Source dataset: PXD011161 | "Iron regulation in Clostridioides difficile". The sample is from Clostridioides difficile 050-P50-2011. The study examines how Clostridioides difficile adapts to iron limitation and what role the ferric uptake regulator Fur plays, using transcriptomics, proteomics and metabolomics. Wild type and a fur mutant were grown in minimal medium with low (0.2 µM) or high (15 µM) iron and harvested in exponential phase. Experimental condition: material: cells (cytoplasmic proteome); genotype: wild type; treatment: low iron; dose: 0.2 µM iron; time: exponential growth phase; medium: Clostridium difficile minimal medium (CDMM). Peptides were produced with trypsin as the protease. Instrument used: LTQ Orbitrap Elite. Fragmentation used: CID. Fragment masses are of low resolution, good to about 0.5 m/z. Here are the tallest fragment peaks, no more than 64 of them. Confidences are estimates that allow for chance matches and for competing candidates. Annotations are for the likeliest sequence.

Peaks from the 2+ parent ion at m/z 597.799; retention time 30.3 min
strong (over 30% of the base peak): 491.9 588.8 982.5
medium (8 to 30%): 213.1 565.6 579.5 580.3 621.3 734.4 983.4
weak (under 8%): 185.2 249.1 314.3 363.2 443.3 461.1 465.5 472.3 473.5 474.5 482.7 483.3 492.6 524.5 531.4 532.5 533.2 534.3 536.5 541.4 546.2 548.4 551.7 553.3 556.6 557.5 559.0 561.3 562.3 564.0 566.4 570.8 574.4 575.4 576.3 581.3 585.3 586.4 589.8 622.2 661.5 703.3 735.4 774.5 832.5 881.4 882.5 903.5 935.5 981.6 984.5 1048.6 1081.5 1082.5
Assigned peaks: y3+ +SEK = 363.2 | y5+ +EE = 621.3 | y6+ +I = 734.4 | y7+ +M[Oxidation] = 881.4 | y8+ +T = 982.5 | y8++ = 491.9 | y9+ +V = 1081.5 | y9++ = 541.4 | b2+ +IV = 213.1 | b3+ +T = 314.3 | b5+ +M[Oxidation]I = 574.4 | b6+ +E = 703.3 | b7+ +E = 832.5 | b9+ +SE = 1048.6 | b4-H2O+ = 443.3 | a2+ = 185.2 | precursor-H2O++ = 588.8 | y5+ iso1 = 622.2 | y6+ iso1 = 735.4 | y7+ iso1 = 882.5 | y8+ iso1 = 983.4 | y9+ iso1 = 1082.5
Top candidate: IVTM[Oxidation]IEESEK
Match probability: 99%
PTMs: oxidation on M4 | Chemical formula: C50H87N11O20S | Theoretical neutral mass: 1193.5850 Da | Intensity explained: 69% | Measured neutral mass: 1193.583 Da | Residues the ladder does not order: S8-E9